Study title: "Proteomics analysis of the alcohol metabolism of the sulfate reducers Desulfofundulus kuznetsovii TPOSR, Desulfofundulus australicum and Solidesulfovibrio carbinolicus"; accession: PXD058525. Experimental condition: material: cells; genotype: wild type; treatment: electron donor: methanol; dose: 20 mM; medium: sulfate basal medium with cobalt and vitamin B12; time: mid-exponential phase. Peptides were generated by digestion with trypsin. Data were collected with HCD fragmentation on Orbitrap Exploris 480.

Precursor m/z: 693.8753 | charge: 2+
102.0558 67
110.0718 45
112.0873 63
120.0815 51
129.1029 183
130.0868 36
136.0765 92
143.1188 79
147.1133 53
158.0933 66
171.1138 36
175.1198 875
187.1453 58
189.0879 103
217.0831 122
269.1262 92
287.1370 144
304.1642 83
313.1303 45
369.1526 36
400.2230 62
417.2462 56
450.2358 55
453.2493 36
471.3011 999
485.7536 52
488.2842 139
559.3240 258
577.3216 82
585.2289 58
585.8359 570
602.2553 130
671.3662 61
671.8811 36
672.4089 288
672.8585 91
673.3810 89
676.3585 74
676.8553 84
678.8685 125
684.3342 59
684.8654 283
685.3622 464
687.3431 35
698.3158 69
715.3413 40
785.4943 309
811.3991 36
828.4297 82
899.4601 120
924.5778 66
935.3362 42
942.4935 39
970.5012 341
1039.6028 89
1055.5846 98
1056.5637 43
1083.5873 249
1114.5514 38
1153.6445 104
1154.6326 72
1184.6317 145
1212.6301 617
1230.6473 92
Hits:
* SENDRLLAAIER 99%
Mods: none; Formula: C57H99N19O21; Mass error: +7.0 ppm; Observed mass: 1385.736 Da; Residues the ladder does not order: S1-E2, N3-D4
Assigned peaks: 102.06: imm(E) | 112.09: imm(R-NH3) | 158.09: y1-NH3 | 175.12: y1 | 189.09: a2 | 217.08: b2 | 287.14: y2-NH3 | 304.16: y2 | 400.22: y3-NH3 | 417.25: y3 | 450.24: b8++ | 471.30: y8++ | 485.75: b9++ | 488.28: y4 | 559.32: y5 | 577.32: y10-NH3++ | 585.23: b5-NH3 | 585.84: y10++ | 602.26: b5 | 672.41: y6 | 684.87: p-H2O++ | 685.36: p-NH3++ | 687.34: a6 | 698.32: b6-NH3 | 715.34: b6 | 785.49: y7 | 811.40: b7-NH3 | 828.43: b7 | 899.46: b8 | 970.50: b9 | 1039.60: y9-NH3 | 1055.58: a10 | 1083.59: b10 | 1153.64: y10-NH3 | 1184.63: a11 | 1212.63: b11